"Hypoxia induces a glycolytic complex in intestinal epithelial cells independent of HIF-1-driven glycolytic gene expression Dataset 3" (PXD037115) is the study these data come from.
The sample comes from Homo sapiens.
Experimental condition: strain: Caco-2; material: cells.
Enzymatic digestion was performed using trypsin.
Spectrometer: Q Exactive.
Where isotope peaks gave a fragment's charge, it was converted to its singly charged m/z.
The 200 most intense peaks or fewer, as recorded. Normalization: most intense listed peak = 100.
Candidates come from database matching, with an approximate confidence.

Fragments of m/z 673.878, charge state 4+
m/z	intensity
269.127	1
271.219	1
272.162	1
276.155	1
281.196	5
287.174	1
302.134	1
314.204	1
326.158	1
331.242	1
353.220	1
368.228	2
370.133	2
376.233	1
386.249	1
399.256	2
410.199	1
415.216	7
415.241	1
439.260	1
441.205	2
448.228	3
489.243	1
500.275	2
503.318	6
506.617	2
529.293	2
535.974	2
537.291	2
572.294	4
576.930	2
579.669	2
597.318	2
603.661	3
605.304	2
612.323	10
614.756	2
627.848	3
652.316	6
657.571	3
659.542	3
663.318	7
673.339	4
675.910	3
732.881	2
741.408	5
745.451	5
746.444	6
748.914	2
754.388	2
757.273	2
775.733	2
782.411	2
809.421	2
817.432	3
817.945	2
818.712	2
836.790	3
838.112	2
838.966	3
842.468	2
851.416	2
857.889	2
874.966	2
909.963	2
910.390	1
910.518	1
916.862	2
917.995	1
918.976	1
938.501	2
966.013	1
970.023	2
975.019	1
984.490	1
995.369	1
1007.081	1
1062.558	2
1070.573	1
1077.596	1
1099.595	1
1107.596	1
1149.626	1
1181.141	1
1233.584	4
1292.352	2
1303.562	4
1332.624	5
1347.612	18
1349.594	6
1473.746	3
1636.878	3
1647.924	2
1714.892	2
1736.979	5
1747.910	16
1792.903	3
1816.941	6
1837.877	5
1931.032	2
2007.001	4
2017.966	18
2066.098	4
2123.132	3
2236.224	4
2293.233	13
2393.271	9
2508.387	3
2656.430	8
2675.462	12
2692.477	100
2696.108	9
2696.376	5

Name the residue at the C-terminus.
Lysine, symbol K.

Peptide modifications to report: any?
Negative.

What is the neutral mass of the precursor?
Neutral mass: 2691.483 Da; formula: (m/z − 1.00728) × 4.

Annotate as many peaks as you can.
503.318 (y5), 745.451 (y7 +LE), 741.408 (y13^2+), 1736.979 (y16 +AAL), 579.669 (y16^3+), 2066.098 (y19 +QSN), 2123.132 (y20 +G), 2236.224 (y21 +L), 2293.233 (y22 +G), 842.468 (b9), 748.914 (b15^2+), 817.432 (b16^2+ +H), 1747.910 (b17 +N), 917.995 (b18^2+ +S), 612.323 (b18^3+), 314.204 (y3-NH3), 732.881 (y13-NH3^2+), 1647.924 (y15-H2O), 281.196 (b3-H2O), 439.260 (b5-H2O), 938.501 (b10-H2O), 1816.941 (b18-H2O), 1931.032 (b19-NH3), 966.013 (b19-NH3^2+), 2692.477 (p), 272.162 (LTG internal), 302.134 (ETA internal), 415.216 (LETA internal)

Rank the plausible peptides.
GKLTGLGQSNAALREHNSILETALAK (prob. 0.99)

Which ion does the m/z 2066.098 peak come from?
The ion y19 gives the peak at m/z 2066.098; it corresponds to the last 19 residues (QSNAALREHNSILETALAK), charge 1+.

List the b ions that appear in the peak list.
b9, b15, b16, b17 and b18.